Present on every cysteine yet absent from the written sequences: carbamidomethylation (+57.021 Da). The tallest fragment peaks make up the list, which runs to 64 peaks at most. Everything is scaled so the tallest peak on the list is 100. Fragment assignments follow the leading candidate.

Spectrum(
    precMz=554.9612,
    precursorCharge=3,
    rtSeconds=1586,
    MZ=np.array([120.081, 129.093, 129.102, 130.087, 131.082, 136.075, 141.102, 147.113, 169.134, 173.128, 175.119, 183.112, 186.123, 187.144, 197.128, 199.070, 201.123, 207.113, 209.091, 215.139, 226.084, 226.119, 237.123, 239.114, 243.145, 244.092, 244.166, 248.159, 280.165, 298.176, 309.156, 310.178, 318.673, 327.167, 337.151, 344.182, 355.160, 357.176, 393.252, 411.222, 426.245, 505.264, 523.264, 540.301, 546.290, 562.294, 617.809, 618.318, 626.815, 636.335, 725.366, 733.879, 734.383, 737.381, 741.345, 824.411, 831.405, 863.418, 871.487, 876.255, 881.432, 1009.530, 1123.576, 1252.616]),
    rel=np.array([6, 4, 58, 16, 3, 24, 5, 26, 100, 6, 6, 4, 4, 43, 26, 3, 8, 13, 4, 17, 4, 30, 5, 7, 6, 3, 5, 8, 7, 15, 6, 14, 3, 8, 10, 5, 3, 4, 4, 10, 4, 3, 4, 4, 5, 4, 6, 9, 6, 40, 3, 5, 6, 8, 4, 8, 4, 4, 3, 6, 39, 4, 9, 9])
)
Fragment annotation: 147.113 (y1+ +K), 310.178 (y2+ +Y), 411.222 (y3+ +T), 636.335 (y5+ +PQ), 318.673 (y5++), 737.381 (y6+ +T), 824.411 (y7+ +S), 881.432 (y8+ +G), 1009.530 (y9+ +K), 505.264 (y9++), 1123.576 (y10+ +N), 562.294 (y10++), 1252.616 (y11+ +E), 626.815 (y11++), 733.879 (y13++ +TI), 197.128 (b2+ +PV), 298.176 (b3+ +T), 540.301 (b5+ +IE), 129.102 (y1-H2O+), 130.087 (y1-NH3+), 618.318 (y5-H2O+), 863.418 (y8-H2O+), 617.809 (y11-H2O++), 725.366 (y13-NH3++), 280.165 (b3-H2O+), 393.252 (b4-H2O+), 169.134 (a2+), 173.128 (VT-CO internal), 183.112 (VT-H2O internal), 186.123 (KG internal), 187.144 (TI-CO internal), 201.123 (VT internal), 215.139 (TI internal), 226.084 (EN-H2O internal), 226.119 (PQ internal), 243.145 (NK internal), 244.092 (EN internal), 309.156 (TPQ-H2O internal), 327.167 (TPQ internal), 344.182 (TIE internal), 357.176 (IEN internal), 136.075 (immonium Y), 734.383 (y13++ isotope)
Candidate: PVTIENKGSTPQTYK 99%
Modified residues: none
Formula: C73H119N19O25
Theoretical neutral mass: 1661.8625 Da
Error: -0.4 ppm
Intensity explained: 85%
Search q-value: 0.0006
Specificity: one end was not made by the enzyme
Order taken from the database: P1-V2, P11-Q12

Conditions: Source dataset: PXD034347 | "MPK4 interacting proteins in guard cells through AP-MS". The biological source of the sample is Arabidopsis thaliana. Recorded for this sample: treatment: bait: anti-FLAG immunoprecipitation; extract: anti-FLAG immunoprecipitate. The proteins were cleaved with trypsin. Setup: Q Exactive, HCD.